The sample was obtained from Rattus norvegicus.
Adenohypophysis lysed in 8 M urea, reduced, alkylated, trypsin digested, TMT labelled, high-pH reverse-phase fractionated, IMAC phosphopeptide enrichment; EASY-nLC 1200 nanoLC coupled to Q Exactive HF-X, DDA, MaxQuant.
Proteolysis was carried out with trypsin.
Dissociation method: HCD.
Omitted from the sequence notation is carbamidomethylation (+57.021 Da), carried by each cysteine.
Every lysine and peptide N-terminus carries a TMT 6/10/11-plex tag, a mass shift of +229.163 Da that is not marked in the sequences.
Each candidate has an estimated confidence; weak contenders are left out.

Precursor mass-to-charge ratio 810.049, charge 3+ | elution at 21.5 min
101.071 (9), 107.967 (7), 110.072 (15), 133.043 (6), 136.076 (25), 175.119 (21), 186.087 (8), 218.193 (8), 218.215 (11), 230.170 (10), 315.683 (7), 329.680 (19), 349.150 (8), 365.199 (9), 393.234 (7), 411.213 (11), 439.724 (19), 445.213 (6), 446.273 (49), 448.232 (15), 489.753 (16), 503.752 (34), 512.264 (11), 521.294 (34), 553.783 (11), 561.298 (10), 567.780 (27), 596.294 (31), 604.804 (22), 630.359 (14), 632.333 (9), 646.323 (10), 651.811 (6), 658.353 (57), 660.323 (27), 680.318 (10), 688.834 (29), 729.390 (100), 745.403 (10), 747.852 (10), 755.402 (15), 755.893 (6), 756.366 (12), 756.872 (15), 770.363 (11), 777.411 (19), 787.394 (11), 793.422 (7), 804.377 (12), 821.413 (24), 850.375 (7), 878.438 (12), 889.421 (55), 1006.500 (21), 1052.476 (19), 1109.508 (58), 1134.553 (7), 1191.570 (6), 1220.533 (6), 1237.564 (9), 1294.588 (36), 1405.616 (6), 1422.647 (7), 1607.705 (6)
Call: YQHYGQQGQGYCPADTAVR
Est. probability: 99%
Other contenders: -
Mods: only the fixed ones
Bond coverage: 16 of 18
Observed mass: 2427.125 Da
Interpreted peaks: y7+ = 729.390, y10+ = 1109.508, b3+ = 658.353, y8+ = 889.421, y4+ = 446.273, y12+ = 1294.588, b6++ = 503.752, b2+ = 521.294, b8++ = 596.294, b10++ = 688.834, b7++ = 567.780, b9++ = 660.323, Y immonium = 136.076, b4+ = 821.413, b6+ = 1006.500, y1+ = 175.119, y9+ = 1052.476, b3++ = 329.680, b5++ = 439.724, H immonium = 110.072, a3+ = 630.359, b5+ = 878.438, b11++ = 770.363, b4++ = 411.213, b10-NH3++ = 680.318, intact tag = 230.170, y5+ = 561.298, y6+ = 632.333, Q immonium = 101.071, y11+ = 1237.564, y7++ = 365.199, internal GQ = 186.087, internal YGQ = 349.150, b12++ = 850.375, b7+ = 1134.553, b1+ = 393.234, a4+ = 793.422, y13+ = 1422.647, b9-NH3++ = 651.811, y11-NH3+ = 1220.533, y13-NH3+ = 1405.616, C(cam) immonium = 133.043, b8+ = 1191.570, y8++ = 445.213